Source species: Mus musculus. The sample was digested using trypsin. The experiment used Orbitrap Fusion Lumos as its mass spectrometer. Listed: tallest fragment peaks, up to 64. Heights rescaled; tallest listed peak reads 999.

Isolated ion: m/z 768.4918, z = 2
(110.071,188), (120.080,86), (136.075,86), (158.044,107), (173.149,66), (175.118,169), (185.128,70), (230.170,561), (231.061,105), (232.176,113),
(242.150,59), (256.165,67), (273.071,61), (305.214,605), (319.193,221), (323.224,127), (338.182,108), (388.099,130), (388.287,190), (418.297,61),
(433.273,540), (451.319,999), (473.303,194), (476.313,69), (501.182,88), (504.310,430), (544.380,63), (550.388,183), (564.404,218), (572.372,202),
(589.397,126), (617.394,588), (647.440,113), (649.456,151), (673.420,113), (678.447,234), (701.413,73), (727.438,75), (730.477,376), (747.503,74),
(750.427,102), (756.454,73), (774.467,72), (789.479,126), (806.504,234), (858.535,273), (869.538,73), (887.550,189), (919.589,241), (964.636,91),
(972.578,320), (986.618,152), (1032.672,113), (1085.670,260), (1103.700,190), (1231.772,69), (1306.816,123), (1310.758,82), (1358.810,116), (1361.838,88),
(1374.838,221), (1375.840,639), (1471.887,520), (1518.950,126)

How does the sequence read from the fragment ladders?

A neutral mass of 1534.969 Da follows from the precursor at m/z 768.4918 with charge 2+.

y fragments, read from the C-terminus, starting with one water and one proton (19.018):
y1 451.319: +432.301 = K(+304.21)
y2 564.404: +113.085 = L/I
y3 678.447: +114.043 = N
y4 806.504: +128.057 = Q
y5 919.589: +113.085 = L/I
y6 1032.672: +113.083 = L/I
y7 1103.700: +71.028 = A
Difference between MH+ and the last y ion: 432.28 = Q with the terminal +304.21

The b ladder begins at 1.007 (a proton) and is read from the N-terminus:
b1 433.273: +432.266 = Q with the terminal +304.21
b2 504.310: +71.037 = A
b3 617.394: +113.084 = L/I
b4 730.477: +113.083 = L/I
b5 858.535: +128.058 = Q
b6 972.578: +114.043 = N
b7 1085.670: +113.092 = L/I
Whole peptide (MH+, less water) minus the last b ion: 432.30 = K(+304.21)

The matched sequence, [+304.2071]-QALLQNLK[+304.2071], has a theoretical mass of 1534.969 Da. The mass differences alone cannot distinguish L from I.

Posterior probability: 0.99
Explained peaks: y1 451.319, y2 564.404, y3 678.447, y4 806.504, y5 919.589, y6 1032.672, y7 1103.700, b1 433.273, b2 504.310, b3 617.394, b4 730.477, b5 858.535, b6 972.578, b7 1085.670, y4-NH3 789.479, a2 476.313, a3 589.397, internal-AL 185.128, internal-LQ 242.150, whole tag 305.214